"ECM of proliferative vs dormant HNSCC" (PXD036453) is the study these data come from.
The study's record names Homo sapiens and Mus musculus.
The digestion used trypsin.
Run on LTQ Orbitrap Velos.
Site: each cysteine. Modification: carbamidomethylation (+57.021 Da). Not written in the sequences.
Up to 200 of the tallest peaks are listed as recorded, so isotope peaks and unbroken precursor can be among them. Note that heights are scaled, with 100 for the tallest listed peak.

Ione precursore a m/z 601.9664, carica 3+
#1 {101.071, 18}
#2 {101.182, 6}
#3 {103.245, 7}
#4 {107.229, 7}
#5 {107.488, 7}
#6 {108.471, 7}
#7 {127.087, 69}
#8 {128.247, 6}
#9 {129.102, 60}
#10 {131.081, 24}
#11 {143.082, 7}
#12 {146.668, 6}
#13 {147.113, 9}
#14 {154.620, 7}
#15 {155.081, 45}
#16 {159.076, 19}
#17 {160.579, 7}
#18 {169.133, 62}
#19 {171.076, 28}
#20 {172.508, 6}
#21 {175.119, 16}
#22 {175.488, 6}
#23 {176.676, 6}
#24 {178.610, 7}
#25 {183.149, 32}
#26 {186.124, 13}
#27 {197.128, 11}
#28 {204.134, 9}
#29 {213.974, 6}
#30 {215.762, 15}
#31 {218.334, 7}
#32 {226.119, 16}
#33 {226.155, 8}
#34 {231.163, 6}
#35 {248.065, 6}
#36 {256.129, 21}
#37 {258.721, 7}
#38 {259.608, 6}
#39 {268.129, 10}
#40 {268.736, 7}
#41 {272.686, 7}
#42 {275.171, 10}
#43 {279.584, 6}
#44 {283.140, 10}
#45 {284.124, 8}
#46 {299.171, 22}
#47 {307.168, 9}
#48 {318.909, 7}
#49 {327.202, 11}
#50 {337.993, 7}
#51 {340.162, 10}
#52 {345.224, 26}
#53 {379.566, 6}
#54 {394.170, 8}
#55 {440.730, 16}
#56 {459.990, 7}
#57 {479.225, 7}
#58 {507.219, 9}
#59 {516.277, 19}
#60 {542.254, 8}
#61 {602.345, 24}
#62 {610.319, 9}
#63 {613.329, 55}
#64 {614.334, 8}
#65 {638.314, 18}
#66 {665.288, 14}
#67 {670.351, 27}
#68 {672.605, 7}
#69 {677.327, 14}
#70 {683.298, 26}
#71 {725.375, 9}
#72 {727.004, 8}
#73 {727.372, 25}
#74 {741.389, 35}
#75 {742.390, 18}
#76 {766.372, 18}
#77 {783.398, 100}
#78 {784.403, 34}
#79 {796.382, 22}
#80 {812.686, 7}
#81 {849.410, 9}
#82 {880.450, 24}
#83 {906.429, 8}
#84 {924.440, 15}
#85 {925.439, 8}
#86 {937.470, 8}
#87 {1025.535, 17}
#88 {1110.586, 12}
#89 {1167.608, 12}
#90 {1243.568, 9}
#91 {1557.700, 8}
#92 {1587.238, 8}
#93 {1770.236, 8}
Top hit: TGPP(ox)GP(ox)SGIAGPP(ox)GPP(ox)GAAGK
Est. probability: 60%
Alternative assignments: TGP(ox)P(ox)GPSGIAGPP(ox)GPP(ox)GAAGK (10%)
Measured neutral mass: 1802.877 Da
Peak identities (first sequence): 147.113 -> y1 | 204.134 -> y2 | 275.171 -> y3 | 516.277 -> y6 | 613.329 -> y7 | 307.168 -> y7++ | 670.351 -> y8 | 783.398 -> y9 | 880.450 -> y10 | 440.730 -> y10++ | 937.470 -> y11 | 159.076 -> b2 | 256.129 -> b3 | 683.298 -> b8 | 796.382 -> b9 | 924.440 -> b11 | 129.102 -> y1-H2O | 186.124 -> y2-H2O | 766.372 -> y9-NH3 | 665.288 -> b8-H2O | 849.410 -> b10-H2O | 906.429 -> b11-H2O | 131.081 -> a2 | 226.119 -> int(AGP) | 268.129 -> int(GPP(ox)) | 284.124 -> int(P(ox)GP(ox)) | 299.171 -> int(GIAG) | 614.334 -> y7 isotope | 784.403 -> y9 isotope | 925.439 -> b11 isotope